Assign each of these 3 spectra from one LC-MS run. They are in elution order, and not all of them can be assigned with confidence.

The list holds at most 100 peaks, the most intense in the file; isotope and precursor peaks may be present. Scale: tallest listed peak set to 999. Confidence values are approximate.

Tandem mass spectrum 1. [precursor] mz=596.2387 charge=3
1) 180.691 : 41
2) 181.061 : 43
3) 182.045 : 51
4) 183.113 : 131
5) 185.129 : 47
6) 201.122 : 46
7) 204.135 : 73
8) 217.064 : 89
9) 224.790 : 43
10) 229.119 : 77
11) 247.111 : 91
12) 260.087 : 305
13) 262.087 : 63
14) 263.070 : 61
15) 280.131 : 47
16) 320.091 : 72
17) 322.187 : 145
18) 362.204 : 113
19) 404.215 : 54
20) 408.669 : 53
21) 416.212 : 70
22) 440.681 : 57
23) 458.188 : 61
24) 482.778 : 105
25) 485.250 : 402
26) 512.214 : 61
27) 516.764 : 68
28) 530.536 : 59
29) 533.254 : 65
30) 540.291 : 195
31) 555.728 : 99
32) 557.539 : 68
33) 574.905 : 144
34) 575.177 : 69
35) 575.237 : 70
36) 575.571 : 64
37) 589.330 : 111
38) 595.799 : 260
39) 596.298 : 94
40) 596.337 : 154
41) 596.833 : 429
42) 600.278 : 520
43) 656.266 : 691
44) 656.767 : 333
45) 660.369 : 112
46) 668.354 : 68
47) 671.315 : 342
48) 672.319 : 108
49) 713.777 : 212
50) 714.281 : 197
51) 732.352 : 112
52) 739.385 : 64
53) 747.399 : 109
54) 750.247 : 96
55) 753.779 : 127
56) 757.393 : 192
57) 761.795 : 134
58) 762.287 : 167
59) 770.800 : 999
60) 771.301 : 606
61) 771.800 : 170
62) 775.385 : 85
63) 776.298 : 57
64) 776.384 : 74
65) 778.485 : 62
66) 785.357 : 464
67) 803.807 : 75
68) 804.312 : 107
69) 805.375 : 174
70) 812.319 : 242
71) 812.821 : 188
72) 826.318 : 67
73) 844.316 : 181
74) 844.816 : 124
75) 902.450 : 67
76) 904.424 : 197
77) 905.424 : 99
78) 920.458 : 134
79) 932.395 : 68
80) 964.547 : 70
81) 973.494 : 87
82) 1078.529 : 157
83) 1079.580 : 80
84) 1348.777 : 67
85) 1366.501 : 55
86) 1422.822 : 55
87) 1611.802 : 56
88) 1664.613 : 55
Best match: no confident match
Some peaks fit a peptide that may have been co-isolated: SGDM[Oxidation]NADYFR/2 at m/z 596.24, with b3+ 260.087; y2+ 322.187; y3+ 485.250; y4+ 600.278; y5+ 671.315; y6+ 785.357; y7+ 932.395

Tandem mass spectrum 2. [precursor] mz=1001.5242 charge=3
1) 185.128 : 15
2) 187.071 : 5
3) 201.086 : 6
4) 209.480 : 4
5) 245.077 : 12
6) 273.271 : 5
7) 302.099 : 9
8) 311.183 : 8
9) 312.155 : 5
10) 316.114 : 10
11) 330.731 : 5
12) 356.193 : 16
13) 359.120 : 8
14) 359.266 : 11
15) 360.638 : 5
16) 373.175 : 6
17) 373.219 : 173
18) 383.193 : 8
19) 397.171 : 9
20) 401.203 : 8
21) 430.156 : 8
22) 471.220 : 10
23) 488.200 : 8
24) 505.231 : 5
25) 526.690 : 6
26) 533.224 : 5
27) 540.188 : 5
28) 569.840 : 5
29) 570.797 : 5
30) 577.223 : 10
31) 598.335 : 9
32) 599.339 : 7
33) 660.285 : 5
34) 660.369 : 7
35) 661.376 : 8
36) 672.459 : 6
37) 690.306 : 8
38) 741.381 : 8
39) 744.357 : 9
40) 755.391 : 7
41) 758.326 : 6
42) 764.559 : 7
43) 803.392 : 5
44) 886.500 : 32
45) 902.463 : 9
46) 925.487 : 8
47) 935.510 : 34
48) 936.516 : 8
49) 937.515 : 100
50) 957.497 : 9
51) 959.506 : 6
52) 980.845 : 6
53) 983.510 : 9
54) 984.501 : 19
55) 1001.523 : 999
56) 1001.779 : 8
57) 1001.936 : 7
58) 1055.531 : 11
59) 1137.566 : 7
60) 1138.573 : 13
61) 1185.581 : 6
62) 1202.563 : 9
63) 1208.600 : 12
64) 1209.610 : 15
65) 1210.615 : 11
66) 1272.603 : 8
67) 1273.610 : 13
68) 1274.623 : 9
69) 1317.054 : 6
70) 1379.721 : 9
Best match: unassigned

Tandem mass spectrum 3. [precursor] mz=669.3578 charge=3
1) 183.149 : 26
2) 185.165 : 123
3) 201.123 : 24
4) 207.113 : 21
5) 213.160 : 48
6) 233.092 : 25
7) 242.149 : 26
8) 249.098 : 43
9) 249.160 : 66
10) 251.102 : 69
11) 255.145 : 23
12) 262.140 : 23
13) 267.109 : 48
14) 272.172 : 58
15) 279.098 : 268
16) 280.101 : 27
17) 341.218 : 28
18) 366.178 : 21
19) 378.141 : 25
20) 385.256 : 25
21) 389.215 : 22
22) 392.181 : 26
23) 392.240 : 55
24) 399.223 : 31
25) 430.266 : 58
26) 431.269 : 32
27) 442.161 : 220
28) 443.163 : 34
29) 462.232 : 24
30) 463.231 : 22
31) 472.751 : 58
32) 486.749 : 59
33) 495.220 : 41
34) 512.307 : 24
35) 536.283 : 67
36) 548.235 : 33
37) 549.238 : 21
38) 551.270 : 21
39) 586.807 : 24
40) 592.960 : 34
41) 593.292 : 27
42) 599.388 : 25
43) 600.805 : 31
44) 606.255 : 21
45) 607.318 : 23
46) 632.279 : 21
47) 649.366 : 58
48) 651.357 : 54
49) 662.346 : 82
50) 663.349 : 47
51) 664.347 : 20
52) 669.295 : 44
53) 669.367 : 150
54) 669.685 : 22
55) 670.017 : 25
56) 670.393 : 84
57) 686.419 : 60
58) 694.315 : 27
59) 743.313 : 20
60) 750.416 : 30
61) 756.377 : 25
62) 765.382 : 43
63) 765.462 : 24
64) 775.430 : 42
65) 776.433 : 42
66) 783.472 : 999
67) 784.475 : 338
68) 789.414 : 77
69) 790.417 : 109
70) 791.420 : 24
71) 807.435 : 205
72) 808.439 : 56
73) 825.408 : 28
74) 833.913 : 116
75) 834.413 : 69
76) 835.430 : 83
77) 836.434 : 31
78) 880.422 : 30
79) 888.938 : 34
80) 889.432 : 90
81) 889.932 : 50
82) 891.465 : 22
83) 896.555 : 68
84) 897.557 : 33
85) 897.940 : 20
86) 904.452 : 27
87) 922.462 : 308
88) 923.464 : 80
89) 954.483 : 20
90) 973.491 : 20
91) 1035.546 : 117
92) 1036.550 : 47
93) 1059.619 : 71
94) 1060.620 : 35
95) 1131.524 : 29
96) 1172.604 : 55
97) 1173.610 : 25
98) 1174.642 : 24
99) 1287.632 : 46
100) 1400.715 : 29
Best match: VEHEGAKEPRDLEGTLIL
Conf.: low, 45%
Annotated peaks: a2+ 201.123; b3+ 366.178; b4+ 495.220; b14-H2O++ 765.382; b8+ 880.422
Probable second peptide in the scan: VLQHEIDHLDGTLFVDR/3 at m/z 669.68, with b2+ 213.160; b3+ 341.218; y3+ 389.215; y4+ 536.283; b5+ 607.318; y5+ 649.366; y6+ 750.416; y7+ 807.435; b7+ 835.430; y8+ 922.462; y9+ 1035.546; y10+ 1172.604; y11+ 1287.632; y12+ 1400.715

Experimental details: The sample is from Chlorobaculum tepidum TLS. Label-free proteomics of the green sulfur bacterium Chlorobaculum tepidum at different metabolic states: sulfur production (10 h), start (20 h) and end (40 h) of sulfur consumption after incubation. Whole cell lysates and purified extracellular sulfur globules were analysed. Sample conditions: material: whole cell lysate; time: 20 hours post incubation. The digest was prepared with trypsin. For these spectra the fragmentation method was HCD.